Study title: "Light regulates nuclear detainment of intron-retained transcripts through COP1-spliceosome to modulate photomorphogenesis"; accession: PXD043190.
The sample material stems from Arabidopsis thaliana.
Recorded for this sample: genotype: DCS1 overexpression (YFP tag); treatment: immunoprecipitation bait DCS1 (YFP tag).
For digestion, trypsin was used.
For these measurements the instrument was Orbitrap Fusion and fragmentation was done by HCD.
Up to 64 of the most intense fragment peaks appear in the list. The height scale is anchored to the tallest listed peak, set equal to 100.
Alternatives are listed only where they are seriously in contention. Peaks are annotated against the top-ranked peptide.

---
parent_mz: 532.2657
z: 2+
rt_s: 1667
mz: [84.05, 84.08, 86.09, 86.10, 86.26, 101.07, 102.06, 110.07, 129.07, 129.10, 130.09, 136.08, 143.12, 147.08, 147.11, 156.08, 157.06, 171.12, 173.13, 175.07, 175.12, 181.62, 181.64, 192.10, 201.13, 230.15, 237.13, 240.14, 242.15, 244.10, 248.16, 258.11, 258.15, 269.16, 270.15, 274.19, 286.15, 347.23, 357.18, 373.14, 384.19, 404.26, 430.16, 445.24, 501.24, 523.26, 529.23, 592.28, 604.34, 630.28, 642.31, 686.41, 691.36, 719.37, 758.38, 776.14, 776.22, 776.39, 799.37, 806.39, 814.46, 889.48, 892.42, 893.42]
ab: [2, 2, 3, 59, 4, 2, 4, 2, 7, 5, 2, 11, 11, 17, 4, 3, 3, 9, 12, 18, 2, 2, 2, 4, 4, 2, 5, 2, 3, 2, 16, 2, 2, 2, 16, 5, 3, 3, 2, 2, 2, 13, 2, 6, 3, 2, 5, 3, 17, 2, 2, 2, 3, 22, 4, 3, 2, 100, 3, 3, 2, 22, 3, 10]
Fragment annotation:
84.05,E-H2O immonium
84.08,K-NH3 immonium
86.10,L/I immonium
102.06,E immonium
129.10,y1-H2O
130.09,y1-NH3
143.12,internal LG-CO
147.08,a2
147.11,y1
157.06,b2-H2O
171.12,internal LG
173.13,internal SL-CO
175.07,b2
201.13,internal SL
230.15,y2-H2O
244.10,internal GDA
248.16,y2
258.11,internal AEG
258.15,y5-H2O²⁺
270.15,b3-H2O
286.15,internal LGD
347.23,y3
357.18,internal LGDA
404.26,y4
445.24,y9²⁺
604.34,y6
719.37,y7
758.38,y8-H2O
776.39,y8
889.48,y9
Call: SSLGDAEGVTK
Reliability: 0.99
Formula: C43H74N12O19
Explained intensity: 78%
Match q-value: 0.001
Neutral mass: 1062.517 Da
Termini: one end was not made by the enzyme
Order not fixed by the main ion series: A6-E7